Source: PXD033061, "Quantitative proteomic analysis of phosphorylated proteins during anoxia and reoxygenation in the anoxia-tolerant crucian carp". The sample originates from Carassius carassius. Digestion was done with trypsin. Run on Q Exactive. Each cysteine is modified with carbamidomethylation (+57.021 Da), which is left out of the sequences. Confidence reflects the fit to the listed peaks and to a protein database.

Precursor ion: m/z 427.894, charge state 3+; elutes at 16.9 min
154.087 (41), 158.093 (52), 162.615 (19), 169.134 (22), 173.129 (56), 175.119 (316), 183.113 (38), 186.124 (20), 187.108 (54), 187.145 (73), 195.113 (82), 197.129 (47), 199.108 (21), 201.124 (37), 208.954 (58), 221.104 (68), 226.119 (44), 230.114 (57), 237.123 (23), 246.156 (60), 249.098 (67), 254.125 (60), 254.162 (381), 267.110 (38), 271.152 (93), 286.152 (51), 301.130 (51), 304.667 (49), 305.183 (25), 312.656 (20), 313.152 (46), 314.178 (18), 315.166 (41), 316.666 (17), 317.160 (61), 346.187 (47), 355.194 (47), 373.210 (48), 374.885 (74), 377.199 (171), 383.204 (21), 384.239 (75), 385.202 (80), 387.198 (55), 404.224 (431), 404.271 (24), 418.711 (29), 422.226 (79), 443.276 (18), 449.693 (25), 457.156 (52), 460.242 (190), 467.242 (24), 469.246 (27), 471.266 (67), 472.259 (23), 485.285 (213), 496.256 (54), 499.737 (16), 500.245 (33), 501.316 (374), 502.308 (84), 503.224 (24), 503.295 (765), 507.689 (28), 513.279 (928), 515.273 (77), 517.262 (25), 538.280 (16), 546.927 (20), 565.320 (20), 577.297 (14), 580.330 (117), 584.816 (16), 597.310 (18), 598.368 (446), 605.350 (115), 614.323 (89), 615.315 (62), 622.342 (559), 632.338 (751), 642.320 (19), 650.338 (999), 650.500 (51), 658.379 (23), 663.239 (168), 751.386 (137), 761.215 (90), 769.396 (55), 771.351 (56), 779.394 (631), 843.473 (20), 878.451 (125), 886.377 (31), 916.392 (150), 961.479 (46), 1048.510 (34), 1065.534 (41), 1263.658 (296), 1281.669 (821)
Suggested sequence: NRIEHEVTQR
Probability correct: 0.99
Modified residues: none; Chemical formula: C52H88N20O18; Calculated mass: 1280.6585 Da; Bond coverage: 7 of 9; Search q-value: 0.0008; From protein: Leydig cell tumor 10 kDa protein homolog (c1h19orf53, A0A6P6L388); Protein positions: 56-65; Precursor neutral mass: 1280.660 Da; Stretches of unproven order: N1-R2, T8-Q9
Ions assigned:
158.093: y1-NH3
173.129: int VT-CO
175.119: y1
183.113: int VT-H2O
201.124: int VT
230.114: int TQ
249.098: int EH-H2O
254.125: b2-NH3
267.110: int EH
271.152: b2
286.152: y2-NH3
317.160: b5-NH3 2+
384.239: b3
385.202: y6 2+
387.198: y3-NH3
404.224: y3
485.285: y4-H2O
496.256: b4-NH3
503.295: y4
513.279: b4
614.323: y5-H2O
615.315: y5-NH3
622.342: a5
632.338: y5
650.338: b5
751.386: y6-H2O
769.396: y6
878.451: b7
961.479: b8-H2O
1281.669: parent